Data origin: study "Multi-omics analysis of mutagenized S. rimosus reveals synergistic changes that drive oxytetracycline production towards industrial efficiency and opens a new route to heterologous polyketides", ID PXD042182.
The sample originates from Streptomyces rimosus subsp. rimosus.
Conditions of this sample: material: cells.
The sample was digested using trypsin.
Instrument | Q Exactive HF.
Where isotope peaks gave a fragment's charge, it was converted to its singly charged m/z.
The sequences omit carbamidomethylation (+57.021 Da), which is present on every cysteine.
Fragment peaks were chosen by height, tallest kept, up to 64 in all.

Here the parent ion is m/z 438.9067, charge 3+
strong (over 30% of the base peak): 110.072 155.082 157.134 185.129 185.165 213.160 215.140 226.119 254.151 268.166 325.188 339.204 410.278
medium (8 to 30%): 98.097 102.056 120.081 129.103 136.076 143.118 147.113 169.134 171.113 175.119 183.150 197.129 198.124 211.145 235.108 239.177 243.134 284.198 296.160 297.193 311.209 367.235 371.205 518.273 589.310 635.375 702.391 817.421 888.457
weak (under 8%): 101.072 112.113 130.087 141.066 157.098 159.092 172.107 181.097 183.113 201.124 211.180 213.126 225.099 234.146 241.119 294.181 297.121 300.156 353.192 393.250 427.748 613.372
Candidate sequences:
- ALELADLAFHSK - near certain, 99%
PTMs: none
Elemental formula: C60H95N15O18
Monoisotopic mass: 1313.6980 Da
Mass error: +0.2 ppm
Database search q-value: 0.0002
From protein: Enhanced intracellular survival protein (eis1, A0ABY3YVV7)
Position in protein: 16-27
Residues whose order the peaks leave open: A1-L2, E3-L4
Annotated peaks: {"immonium E": 102.056, "immonium H": 110.072, "immonium F": 120.081, "y1-H2O": 129.103, "y1-NH3": 130.087, "y1": 147.113, "a2": 157.134, "b2": 185.129, "y2": 234.146, "b3-H2O": 296.160, "LAD internal": 300.156, "y3-H2O": 353.192, "y3": 371.205, "y4": 518.273, "y5": 589.310, "y6": 702.391, "y7": 817.421, "y8": 888.457}